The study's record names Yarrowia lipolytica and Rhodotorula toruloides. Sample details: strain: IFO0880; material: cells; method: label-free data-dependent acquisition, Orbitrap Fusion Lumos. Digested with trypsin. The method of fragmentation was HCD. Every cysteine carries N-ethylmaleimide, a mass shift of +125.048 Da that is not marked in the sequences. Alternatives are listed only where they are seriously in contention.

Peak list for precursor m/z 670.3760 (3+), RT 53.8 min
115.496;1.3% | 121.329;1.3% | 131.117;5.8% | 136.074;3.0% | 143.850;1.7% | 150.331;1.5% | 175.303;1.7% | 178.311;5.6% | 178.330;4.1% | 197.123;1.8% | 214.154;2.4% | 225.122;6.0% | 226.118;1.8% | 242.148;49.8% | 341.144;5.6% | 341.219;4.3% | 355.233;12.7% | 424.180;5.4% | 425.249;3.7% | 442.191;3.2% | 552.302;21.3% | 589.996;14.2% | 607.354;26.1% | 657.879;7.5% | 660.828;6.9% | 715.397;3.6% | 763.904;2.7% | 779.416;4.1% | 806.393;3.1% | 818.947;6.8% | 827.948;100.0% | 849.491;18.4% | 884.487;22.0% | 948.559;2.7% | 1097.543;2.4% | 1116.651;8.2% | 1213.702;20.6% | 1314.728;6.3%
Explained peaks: 827.95 -> y17++ | 242.15 -> b2 | 607.35 -> y12++ | 884.49 -> y18++ | 552.30 -> y17+++ | 1213.70 -> y12 | 849.49 -> y8 | 590.00 -> y18+++ | 355.23 -> b3 | 1116.65 -> y11 | 657.88 -> y13++ | 818.95 -> y17-H2O++ | 225.12 -> b2-NH3 | 341.14 -> internal PGAD | 341.22 -> y3 | 779.42 -> y16++ | 425.25 -> y8++ | 715.40 -> y14++ | 442.19 -> internal PGADT | 948.56 -> y9 | 214.15 -> a2 | 226.12 -> internal PGA
Best match: LQLPGADTPPAVPSRPAPPK
How sure: very high, 99%
Modified residues: none | Formula: C91H149N25O26 | Theoretical neutral mass: 2008.1106 Da | Share of listed intensity explained: 86% | Bond coverage: 10 of 19 | Measured neutral mass: 2008.106 Da